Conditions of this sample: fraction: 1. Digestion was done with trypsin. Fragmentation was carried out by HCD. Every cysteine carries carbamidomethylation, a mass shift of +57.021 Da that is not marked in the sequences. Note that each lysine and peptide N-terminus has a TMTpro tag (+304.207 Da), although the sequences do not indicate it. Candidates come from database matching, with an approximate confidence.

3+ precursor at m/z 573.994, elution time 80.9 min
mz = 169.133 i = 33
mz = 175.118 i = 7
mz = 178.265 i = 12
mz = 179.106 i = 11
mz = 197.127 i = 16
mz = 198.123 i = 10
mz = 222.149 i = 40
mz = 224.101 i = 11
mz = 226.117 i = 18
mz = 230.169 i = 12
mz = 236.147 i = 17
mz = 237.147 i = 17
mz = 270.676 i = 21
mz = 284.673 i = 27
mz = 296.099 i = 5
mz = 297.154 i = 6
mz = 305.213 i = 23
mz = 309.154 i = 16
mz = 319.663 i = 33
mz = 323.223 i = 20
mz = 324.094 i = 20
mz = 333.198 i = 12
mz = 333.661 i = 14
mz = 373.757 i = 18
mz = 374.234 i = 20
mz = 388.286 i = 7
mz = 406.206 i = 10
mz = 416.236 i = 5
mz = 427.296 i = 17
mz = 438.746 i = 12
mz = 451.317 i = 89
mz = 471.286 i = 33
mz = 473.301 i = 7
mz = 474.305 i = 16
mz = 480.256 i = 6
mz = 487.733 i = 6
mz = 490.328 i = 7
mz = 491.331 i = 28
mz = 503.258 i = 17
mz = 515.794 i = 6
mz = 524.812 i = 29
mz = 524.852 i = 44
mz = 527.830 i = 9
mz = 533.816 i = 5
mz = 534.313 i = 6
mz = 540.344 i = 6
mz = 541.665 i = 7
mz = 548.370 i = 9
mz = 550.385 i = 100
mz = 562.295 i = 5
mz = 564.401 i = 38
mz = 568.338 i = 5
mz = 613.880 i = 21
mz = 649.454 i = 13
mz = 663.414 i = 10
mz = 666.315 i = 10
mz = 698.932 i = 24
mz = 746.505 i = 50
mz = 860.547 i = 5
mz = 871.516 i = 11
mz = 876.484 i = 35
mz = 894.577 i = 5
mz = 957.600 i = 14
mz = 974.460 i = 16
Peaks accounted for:
mz,ion
451.32,y1 +K
550.39,y2 +V
649.45,y3 +V
746.51,y4 +P
373.76,y4++
860.55,y5 +N
957.60,y6 +P
527.83,y7++ +P
666.32,b3 +S[Phospho]PP
974.46,b6 +PPN
471.29,b2-H3PO4
568.34,b3-H3PO4
876.48,b6-H3PO4
309.15,internal PPN
406.21,internal PPPN
503.26,internal PPPPN
305.21,whole tag
Plausible peptides:
1) S[Phospho]PPPPNPVVK (almost certain)
Modified residues: phosphorylation on S1; Calculated mass: 1718.9618 Da; Intensity explained: 39%; Cleavages seen: 7 of 9; Observed mass: 1718.960 Da